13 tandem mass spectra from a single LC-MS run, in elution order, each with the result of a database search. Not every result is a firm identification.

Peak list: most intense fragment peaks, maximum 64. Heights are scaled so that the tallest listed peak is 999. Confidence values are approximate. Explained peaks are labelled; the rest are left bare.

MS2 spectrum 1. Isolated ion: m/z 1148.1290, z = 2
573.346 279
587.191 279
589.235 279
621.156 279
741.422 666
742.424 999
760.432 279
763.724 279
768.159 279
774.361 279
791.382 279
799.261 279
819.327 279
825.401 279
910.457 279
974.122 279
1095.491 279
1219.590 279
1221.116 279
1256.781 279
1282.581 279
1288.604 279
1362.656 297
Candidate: no reliable match
Measured neutral mass: 2294.243 Da

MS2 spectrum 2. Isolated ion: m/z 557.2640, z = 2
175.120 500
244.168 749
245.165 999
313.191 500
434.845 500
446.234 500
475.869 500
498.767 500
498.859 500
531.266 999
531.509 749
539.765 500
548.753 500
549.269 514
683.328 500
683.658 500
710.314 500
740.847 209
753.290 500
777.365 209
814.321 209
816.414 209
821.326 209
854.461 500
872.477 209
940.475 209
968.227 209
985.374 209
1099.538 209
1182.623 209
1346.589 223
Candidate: no peptide assigned
Measured neutral mass: 1112.513 Da

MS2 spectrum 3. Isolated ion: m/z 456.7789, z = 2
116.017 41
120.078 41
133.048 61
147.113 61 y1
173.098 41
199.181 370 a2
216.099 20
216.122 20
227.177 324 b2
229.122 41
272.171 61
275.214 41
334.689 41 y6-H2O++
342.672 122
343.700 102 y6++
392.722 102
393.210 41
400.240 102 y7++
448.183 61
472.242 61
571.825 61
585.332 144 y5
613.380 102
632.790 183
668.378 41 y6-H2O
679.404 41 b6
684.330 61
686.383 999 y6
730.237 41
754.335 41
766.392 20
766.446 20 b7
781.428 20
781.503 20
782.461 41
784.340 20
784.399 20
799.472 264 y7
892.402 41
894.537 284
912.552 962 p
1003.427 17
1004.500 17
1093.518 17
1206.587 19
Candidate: ILTIHTSK
ID confidence: 70%
Measured neutral mass: 911.543 Da

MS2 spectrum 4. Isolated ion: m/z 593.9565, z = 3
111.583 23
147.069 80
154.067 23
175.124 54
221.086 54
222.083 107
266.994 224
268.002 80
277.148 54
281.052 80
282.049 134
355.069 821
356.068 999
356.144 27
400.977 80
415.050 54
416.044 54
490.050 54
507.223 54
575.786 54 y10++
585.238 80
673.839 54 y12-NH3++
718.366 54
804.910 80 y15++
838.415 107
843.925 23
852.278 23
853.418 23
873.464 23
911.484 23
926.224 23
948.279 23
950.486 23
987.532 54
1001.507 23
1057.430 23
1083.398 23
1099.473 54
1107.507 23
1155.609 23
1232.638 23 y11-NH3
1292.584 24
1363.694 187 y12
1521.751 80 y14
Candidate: NGSSANVNTVGYRPGMR
ID confidence: 65%
Measured neutral mass: 1778.848 Da

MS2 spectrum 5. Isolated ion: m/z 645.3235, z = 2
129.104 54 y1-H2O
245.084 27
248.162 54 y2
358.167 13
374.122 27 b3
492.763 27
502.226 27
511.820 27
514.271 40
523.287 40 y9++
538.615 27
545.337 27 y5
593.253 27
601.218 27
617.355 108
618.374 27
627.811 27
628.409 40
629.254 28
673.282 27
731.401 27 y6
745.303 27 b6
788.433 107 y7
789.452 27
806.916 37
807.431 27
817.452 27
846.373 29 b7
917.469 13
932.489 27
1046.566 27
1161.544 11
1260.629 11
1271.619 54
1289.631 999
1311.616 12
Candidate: DEEKGWTPVTK
ID confidence: 99%
Calculated mass: 1288.6299 Da
Intensity explained: 18%
Measured neutral mass: 1288.632 Da

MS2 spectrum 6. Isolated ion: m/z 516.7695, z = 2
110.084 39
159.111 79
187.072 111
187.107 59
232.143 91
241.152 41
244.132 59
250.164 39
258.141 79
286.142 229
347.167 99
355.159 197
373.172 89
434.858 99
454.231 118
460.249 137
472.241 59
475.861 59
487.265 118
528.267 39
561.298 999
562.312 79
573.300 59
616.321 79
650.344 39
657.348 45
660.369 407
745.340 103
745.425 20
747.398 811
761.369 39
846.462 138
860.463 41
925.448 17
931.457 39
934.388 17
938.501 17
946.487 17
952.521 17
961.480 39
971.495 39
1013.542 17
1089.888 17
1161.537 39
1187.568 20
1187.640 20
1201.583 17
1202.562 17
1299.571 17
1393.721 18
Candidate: unassigned
Measured neutral mass: 1031.524 Da

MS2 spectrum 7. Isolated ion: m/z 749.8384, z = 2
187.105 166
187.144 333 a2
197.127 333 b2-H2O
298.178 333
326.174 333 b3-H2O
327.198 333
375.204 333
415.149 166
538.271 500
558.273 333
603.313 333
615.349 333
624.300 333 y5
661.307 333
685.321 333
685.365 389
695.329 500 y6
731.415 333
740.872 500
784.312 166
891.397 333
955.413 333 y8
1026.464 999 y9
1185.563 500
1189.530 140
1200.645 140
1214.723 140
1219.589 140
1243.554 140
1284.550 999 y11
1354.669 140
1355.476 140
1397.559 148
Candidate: LTEEAMEAYNAEK
ID confidence: 90%
Calculated mass: 1497.6657 Da
Intensity explained: 38%
Measured neutral mass: 1497.662 Da

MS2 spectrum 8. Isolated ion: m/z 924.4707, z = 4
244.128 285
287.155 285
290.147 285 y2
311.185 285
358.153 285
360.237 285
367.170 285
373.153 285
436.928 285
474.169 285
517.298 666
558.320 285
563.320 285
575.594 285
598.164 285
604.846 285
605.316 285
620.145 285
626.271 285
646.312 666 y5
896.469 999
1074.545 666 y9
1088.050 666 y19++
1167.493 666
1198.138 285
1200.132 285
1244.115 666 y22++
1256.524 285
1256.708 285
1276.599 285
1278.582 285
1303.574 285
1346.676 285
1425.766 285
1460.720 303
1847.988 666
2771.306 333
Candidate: AVSHTIRDNLTPNTPHKPMPQDLGVESIENLDR
ID confidence: 60%
Measured neutral mass: 3693.854 Da

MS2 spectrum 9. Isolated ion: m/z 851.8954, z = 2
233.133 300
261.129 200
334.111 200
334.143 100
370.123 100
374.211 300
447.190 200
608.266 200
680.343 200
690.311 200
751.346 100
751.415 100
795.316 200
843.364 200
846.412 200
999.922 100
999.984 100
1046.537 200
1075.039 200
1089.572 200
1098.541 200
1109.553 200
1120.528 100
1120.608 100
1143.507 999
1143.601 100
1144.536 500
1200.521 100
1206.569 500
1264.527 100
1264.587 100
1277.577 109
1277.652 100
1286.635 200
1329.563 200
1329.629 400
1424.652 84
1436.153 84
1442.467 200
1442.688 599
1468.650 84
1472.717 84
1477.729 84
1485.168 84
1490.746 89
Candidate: unassigned
Measured neutral mass: 1701.776 Da

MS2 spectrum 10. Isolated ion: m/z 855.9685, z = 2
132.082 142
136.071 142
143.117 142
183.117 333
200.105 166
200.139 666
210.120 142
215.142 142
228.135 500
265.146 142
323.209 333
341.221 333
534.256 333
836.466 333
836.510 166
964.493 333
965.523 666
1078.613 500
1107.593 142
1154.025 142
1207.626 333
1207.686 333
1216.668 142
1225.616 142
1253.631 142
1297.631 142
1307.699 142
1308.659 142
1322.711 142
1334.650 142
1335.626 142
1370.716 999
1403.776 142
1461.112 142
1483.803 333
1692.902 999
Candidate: unknown
Measured neutral mass: 1709.922 Da

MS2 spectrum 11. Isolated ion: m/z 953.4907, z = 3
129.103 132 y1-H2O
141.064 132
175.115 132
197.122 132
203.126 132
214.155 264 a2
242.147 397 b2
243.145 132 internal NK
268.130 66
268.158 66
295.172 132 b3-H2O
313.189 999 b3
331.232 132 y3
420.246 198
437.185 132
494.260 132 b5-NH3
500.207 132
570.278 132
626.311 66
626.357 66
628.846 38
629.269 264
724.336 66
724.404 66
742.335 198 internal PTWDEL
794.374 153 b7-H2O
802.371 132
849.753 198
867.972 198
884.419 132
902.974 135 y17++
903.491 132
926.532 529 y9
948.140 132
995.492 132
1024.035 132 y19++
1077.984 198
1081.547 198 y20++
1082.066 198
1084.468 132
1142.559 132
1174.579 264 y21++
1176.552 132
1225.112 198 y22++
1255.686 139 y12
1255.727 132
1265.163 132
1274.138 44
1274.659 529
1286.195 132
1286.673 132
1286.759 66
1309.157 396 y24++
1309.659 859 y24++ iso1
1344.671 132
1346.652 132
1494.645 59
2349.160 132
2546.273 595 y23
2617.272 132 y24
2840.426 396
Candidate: QLAPTWDELASIYDSNKPDANVVIAK
ID confidence: 90%
Calculated mass: 2857.4498 Da
Intensity explained: 52%
Measured neutral mass: 2857.450 Da

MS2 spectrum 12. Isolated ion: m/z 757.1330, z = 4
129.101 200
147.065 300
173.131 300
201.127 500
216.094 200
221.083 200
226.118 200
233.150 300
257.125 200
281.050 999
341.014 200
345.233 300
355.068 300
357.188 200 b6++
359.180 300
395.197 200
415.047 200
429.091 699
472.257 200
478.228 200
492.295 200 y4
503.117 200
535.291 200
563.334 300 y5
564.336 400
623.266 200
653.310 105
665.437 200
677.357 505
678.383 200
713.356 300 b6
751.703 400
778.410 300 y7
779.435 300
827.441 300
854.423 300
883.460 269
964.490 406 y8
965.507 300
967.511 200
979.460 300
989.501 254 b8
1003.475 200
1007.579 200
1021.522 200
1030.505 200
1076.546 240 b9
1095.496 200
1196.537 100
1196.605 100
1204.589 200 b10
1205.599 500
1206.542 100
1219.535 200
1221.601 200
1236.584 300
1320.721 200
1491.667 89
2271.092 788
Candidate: AKQEQQLYSQVTSNTVQQWTNAFIGR
ID confidence: 90%
Calculated mass: 3024.5053 Da
Intensity explained: 15%
Measured neutral mass: 3024.503 Da

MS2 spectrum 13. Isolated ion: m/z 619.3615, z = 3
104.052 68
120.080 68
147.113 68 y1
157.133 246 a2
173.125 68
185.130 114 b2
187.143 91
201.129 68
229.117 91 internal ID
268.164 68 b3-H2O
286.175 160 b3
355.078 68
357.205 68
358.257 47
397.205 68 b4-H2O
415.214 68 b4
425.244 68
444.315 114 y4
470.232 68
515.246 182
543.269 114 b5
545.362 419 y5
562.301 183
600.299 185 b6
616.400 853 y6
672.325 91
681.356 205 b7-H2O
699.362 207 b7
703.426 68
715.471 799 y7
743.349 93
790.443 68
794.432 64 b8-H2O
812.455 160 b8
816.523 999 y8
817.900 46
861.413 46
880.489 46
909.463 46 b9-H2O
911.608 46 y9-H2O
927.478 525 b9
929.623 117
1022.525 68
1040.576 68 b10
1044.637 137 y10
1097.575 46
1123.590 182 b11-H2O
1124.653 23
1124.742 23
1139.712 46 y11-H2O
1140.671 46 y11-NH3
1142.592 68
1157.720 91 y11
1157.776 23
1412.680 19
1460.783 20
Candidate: ALTEQGVIDLTVATIALK
ID confidence: 99%
Calculated mass: 1855.0666 Da
Intensity explained: 76%
Measured neutral mass: 1855.063 Da

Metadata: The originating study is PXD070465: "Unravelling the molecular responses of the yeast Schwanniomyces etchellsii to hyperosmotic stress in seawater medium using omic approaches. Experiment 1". Recorded for this sample: organism: Schwanniomyces etchellsii; strain: CECT 11406; material: yeast cells. The proteins had been digested by trypsin. Source instrument: TripleTOF 6600+.